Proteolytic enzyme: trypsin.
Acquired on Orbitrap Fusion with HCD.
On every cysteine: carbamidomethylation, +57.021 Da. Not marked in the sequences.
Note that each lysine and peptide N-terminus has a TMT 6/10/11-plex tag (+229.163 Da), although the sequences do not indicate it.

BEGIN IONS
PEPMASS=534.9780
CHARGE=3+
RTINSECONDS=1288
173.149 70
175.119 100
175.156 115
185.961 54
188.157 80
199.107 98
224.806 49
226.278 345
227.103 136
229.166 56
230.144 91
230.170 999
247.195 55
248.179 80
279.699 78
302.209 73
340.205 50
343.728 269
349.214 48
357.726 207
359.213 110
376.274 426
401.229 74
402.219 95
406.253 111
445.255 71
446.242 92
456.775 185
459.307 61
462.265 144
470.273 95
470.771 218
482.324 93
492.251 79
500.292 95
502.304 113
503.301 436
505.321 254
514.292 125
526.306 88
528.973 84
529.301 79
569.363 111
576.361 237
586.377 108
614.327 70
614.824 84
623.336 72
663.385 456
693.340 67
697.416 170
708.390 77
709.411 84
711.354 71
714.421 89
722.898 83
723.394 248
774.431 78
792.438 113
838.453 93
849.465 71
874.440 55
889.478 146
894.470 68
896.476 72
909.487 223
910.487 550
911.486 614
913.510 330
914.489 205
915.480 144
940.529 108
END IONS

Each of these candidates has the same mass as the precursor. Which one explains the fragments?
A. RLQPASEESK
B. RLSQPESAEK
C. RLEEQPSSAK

(B)
b and y ions with a match: 2 for A, 13 for B and 2 for C.

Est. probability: 99%
Annotated peaks: 230.170 -> whole tag; 663.385 -> y4; 376.274 -> y1; 505.321 -> y2; 576.361 -> y3; 470.771 -> b6++; 357.726 -> b4++; 697.416 -> b4-NH3; 889.478 -> y6; 462.265 -> b6-NH3++; 514.292 -> b7++; 792.438 -> y5; 406.253 -> b5++; 569.363 -> b3-NH3; 586.377 -> b3; 940.529 -> b6; 482.324 -> b2-NH3; 528.973 -> prec-H2O+++; 614.824 -> b9++ isotope; 529.301 -> prec-NH3+++; 774.431 -> y5-H2O; 614.327 -> b9++; 349.214 -> b4-NH3++